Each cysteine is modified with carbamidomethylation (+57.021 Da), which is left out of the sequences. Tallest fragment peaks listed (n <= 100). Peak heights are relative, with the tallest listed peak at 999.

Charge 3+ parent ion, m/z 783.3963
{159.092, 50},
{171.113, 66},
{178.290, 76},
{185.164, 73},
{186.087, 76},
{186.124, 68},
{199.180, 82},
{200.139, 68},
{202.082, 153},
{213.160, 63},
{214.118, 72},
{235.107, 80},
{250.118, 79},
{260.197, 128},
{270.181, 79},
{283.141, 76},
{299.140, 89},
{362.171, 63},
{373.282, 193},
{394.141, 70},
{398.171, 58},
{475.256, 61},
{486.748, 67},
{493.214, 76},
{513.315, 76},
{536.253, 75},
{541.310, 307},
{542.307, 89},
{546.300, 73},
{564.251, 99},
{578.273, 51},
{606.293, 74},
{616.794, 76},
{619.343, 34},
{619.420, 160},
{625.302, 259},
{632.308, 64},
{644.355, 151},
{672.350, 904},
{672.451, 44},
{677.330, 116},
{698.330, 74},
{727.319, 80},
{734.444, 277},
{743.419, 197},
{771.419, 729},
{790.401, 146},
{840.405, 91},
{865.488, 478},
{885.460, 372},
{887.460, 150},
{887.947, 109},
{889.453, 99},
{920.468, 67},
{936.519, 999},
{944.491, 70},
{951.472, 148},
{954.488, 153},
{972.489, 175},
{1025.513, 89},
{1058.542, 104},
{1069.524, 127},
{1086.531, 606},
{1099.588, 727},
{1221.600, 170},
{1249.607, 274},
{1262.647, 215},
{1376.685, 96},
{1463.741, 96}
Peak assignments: 260.197 [y2], 373.282 [y3], 619.420 [y5], 734.444 [y6], 865.488 [y7], 936.519 [y8], 1099.588 [y9], 1262.647 [y10], 1376.685 [y11], 1463.741 [y12], 541.310 [b5], 672.350 [b6], 771.419 [b7], 885.460 [b8], 972.489 [b9], 486.748 [b9++], 1086.531 [b10], 1249.607 [b11], 625.302 [b11++], 954.488 [b9-H2O], 1069.524 [b10-NH3], 616.794 [b11-NH3++], 698.330 [b12-NH3++], 513.315 [a5], 644.355 [a6], 743.419 [a7], 1058.542 [a10], 1221.600 [a11], 185.164 [int VL-CO], 186.124 [int VN-CO], 202.082 [int NS], 213.160 [int VL], 214.118 [int VN], 235.107 [int YA], 362.171 [int DFV], 394.141 [int MDF], 398.171 [int YYA], 475.256 [int DFVL], 493.214 [int MDFV]
Suggested sequence: SRSPLMVNSNYYAMDFVLIK, probability 0.99
Theoretical neutral mass: 2347.1705 Da; Explained intensity: 78%; Bond coverage: 13 of 19; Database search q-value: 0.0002; Residues the ladder does not order: S1-L5, F16-V17, I19-K20

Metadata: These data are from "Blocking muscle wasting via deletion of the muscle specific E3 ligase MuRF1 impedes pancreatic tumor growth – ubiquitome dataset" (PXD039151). The biological source of the sample is Mus musculus. Conditions of this sample: material: tibialis anterior muscle (pooled); extract: diGly (K-ε-GG) ubiquitin remnant peptide enrichment. For digestion, trypsin was used. Fragment spectra were generated by HCD and measured on Orbitrap Fusion Lumos.